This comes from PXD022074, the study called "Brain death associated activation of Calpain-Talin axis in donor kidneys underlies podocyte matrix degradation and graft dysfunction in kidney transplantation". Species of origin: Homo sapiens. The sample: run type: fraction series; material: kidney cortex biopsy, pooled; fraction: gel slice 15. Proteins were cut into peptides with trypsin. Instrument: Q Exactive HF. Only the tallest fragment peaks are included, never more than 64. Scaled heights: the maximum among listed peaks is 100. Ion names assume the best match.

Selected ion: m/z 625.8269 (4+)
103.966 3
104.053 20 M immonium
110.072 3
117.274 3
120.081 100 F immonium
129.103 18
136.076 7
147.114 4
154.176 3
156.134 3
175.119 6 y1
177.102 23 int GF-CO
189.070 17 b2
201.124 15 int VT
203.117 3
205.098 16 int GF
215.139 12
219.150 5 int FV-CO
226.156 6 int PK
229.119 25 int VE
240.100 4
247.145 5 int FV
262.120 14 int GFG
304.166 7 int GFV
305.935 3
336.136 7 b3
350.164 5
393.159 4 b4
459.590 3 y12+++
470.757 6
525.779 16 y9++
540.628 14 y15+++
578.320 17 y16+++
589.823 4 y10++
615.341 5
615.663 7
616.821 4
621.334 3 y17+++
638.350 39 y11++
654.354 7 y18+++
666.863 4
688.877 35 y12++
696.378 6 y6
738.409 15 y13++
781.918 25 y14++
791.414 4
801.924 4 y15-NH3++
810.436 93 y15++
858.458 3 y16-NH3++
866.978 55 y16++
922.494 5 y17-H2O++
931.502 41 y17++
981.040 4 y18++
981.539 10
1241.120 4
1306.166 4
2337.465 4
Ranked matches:
1. MGFGFVEIGSVTPKPQEGNPRPR 0.99
Molecular formula: C111H174N32O32S | Precursor mass error: +3.7 ppm | Matched intensity: 84% | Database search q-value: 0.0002 | Protein match: Dihydroorotate dehydrogenase (quinone), mitochondrial (DHODH, Q02127) | Location: 110-132 | Observed mass: 2499.278 Da